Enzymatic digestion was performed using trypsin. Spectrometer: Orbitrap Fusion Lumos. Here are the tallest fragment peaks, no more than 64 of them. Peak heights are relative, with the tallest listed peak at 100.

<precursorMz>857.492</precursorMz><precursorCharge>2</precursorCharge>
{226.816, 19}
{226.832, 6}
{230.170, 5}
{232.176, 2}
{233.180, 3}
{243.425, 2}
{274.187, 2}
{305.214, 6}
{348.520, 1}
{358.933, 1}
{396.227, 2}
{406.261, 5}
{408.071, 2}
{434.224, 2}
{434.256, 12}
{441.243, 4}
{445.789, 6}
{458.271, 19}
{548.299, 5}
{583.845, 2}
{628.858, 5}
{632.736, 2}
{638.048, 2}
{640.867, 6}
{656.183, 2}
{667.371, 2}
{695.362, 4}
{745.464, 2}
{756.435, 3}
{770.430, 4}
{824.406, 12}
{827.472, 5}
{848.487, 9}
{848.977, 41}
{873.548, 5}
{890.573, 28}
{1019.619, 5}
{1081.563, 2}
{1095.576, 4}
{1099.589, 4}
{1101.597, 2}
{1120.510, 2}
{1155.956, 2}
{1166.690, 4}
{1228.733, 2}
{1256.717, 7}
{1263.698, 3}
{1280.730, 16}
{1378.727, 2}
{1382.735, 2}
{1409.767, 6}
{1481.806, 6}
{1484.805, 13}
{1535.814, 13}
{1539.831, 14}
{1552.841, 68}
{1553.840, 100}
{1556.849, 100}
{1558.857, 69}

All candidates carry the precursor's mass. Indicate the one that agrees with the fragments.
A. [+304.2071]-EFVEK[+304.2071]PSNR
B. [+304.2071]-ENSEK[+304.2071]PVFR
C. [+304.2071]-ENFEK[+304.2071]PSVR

(C)
b and y ions matched in the spectrum: 4 for A, 7 for B and 16 for C.

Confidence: 0.99
Ion assignments: y2 at 274.187; y4 at 458.271; y5 at 890.573; y5++ at 445.789; y6 at 1019.619; y7 at 1166.690; y7++ at 583.845; y8 at 1280.730; y8++ at 640.867; b1 at 434.256; b2 at 548.299; b3 at 695.362; b4 at 824.406; b5 at 1256.717; b5++ at 628.858; b8++ at 770.430; y4-NH3 at 441.243; y5-NH3 at 873.548; y8-NH3 at 1263.698; a1 at 406.261; a3 at 667.371; prec-H2O++ at 848.487; prec-NH3++ at 848.977; whole tag at 305.214